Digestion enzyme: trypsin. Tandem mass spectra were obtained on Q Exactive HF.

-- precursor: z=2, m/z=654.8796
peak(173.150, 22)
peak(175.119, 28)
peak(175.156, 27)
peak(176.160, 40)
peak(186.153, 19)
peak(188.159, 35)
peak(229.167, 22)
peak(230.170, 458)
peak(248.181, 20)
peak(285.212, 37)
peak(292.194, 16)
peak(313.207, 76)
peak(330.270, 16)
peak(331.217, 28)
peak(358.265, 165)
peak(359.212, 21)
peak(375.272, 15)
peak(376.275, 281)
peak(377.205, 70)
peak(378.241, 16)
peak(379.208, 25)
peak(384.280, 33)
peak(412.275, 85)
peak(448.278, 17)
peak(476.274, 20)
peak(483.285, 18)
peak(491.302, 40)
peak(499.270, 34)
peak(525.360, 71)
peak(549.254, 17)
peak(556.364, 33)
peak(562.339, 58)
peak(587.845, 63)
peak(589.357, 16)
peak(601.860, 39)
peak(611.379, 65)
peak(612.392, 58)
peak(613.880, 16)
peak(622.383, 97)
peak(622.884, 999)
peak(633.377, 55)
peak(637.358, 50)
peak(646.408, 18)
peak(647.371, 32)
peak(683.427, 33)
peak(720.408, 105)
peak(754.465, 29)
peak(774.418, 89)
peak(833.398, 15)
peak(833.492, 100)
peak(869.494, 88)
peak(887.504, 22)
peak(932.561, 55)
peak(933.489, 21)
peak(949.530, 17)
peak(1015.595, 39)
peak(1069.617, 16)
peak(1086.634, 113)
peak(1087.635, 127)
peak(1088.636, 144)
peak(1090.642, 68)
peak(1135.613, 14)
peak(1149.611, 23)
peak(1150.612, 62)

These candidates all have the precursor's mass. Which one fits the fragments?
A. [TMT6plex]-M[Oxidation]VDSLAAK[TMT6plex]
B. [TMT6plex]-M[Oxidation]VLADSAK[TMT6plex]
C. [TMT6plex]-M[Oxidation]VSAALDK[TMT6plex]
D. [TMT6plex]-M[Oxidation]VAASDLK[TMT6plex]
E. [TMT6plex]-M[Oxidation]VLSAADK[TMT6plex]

Selected: E, [TMT6plex]-M[Oxidation]VLSAADK[TMT6plex].

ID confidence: confident
Marked peaks: 230.170 = whole tag; 358.265 = y1-H2O; 376.275 = y1; 377.205 = b1; 412.275 = b2-CH4SO; 448.278 = a2; 476.274 = b2; 491.302 = y2; 525.360 = b3-CH4SO; 562.339 = y3; 589.357 = b3; 612.392 = b4-CH4SO; 622.884 = precursor-CH4SO²⁺; 633.377 = y4; 683.427 = b5-CH4SO; 720.408 = y5; 754.465 = b6-CH4SO; 833.492 = y6; 869.494 = b7-CH4SO; 932.561 = y7; 933.489 = b7